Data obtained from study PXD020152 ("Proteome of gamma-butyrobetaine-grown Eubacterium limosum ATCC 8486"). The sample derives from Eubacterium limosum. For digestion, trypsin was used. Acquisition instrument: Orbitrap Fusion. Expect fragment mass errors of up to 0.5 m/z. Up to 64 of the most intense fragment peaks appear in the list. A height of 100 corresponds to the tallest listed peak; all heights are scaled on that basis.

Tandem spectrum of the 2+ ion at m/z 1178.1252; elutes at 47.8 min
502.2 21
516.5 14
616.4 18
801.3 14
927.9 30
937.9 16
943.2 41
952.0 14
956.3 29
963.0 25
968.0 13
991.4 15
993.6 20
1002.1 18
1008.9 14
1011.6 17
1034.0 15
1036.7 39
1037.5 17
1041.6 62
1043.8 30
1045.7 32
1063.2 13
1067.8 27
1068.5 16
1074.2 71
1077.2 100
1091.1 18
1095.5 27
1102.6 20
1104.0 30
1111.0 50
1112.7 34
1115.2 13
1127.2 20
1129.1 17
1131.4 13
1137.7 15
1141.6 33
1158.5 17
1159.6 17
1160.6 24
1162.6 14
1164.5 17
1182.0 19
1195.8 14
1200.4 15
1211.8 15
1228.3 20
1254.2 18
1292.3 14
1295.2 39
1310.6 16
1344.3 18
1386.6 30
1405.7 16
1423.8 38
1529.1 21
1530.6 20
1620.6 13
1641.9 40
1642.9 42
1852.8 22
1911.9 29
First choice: IIGAIGVSGGSVAEDESVAQAGLAAL 0.60
Assigned peaks: y16 (1530.6), b12 (1011.6), b14 (1211.8), b18 (1641.9), b21 (1911.9), b12-18 (993.6), b18 M+1 (1642.9)